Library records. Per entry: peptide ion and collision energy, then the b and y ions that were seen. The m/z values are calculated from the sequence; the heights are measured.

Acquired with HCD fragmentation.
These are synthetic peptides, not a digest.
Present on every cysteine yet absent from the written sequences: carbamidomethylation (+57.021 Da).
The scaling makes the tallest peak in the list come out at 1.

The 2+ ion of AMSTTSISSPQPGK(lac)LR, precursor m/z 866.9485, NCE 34
175.119 / 0.313 (y1)
203.085 / 0.129 (b2)
288.203 / 0.109 (y2)
290.117 / 0.063 (b3)
642.393 / 0.390 (y5)
867.505 / 0.662 (y7)
954.537 / 0.389 (y8)
1041.569 / 1.000 (y9)
1154.653 / 0.160 (y10)
1241.685 / 0.344 (y11)
1342.733 / 0.176 (y12)
1530.812 / 0.041 (y14)

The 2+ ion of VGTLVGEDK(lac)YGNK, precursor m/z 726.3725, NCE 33
147.113 / 0.176 (y1)
157.097 / 0.104 (b2)
258.145 / 0.283 (b3)
261.156 / 0.042 (y2)
318.177 / 0.163 (y3)
371.229 / 0.157 (b4)
481.241 / 0.158 (y4)
681.357 / 0.100 (y5)
796.384 / 0.135 (y6)
925.426 / 0.089 (y7)
982.448 / 1.000 (y8)
1081.516 / 0.568 (y9)
1295.648 / 0.049 (y11)
1352.669 / 0.046 (y12)

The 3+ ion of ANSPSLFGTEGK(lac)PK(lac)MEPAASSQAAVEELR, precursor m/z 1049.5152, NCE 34
175.119 / 1.000 (y1)
186.087 / 0.120 (b2)
288.203 / 0.184 (y2)
417.246 / 0.177 (y3)
458.248 / 0.157 (y8++)
716.394 / 0.260 (y6)
1002.521 / 0.150 (y9)
1061.490 / 0.508 (b11)
1089.553 / 0.364 (y10)
1289.129 / 0.200 (y23++)
1328.680 / 0.684 (y13)
1457.723 / 0.162 (y14)
1588.764 / 0.218 (y15)

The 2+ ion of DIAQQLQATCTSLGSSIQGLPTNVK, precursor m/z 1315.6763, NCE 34
147.113 / 0.039 (y1)
229.118 / 0.251 (b2)
246.181 / 0.043 (y2)
300.155 / 0.116 (b3)
360.224 / 0.106 (y3)
428.214 / 0.136 (b4)
461.272 / 0.055 (y4)
556.273 / 0.127 (b5)
558.325 / 1.000 (y5)
669.357 / 0.099 (b6)
671.409 / 0.062 (y6)
728.430 / 0.189 (y7)
797.415 / 0.018 (b7)
856.489 / 0.068 (y8)
868.452 / 0.030 (b8)
1056.605 / 0.040 (y10)
1143.637 / 0.026 (y11)
1200.658 / 0.090 (y12)
1400.774 / 0.039 (y14)
1501.822 / 0.038 (y15)

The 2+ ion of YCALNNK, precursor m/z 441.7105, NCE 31
147.113 / 0.155 (y1)
244.645 / 0.007 (y4++)
261.156 / 0.235 (y2)
324.101 / 0.308 (b2)
360.179 / 0.136 (y6++)
375.199 / 0.291 (y3)
395.138 / 0.093 (b3)
488.283 / 0.257 (y4)
508.222 / 0.022 (b4)
559.320 / 1.000 (y5)
719.350 / 0.698 (y6)

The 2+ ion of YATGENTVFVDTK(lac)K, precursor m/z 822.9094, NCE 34
147.113 / 0.640 (y1)
235.108 / 0.770 (b2)
336.155 / 0.664 (b3)
347.229 / 0.530 (y2)
448.277 / 0.609 (y3)
563.304 / 0.857 (y4)
662.372 / 0.428 (y5)
809.440 / 1.000 (y6)
908.509 / 0.630 (y7)